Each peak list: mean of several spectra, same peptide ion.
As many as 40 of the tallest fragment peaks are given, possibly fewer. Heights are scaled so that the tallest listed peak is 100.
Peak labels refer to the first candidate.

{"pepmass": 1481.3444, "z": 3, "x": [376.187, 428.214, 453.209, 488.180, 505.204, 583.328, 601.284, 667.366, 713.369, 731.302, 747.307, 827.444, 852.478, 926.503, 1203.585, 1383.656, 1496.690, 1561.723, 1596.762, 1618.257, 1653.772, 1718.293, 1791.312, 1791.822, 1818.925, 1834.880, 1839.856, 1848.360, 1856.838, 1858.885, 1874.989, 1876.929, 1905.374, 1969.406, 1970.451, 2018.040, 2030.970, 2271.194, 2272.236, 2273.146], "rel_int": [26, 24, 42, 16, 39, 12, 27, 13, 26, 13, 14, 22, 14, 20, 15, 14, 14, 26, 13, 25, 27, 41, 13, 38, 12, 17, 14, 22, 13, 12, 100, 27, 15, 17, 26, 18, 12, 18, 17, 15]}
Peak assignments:
mz,ion
505.20,y4
747.31,y6
731.30,b6
1561.72,b28++
1618.26,b29++
1653.77,b30++
1718.29,b31++
1791.82,b32++
1848.36,b33++
1905.37,b34++
1969.41,b35++
488.18,y4-NH3
1791.31,y32-NH3++
1839.86,b33-NH3++
Rank 1: LMNNEEISEEAQHEMAAEAGIN(deam)PVRIDEIAEFLNQWGNE
Match probability: 0.80

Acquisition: organism=Escherichia coli. Fragmentation technique: HCD.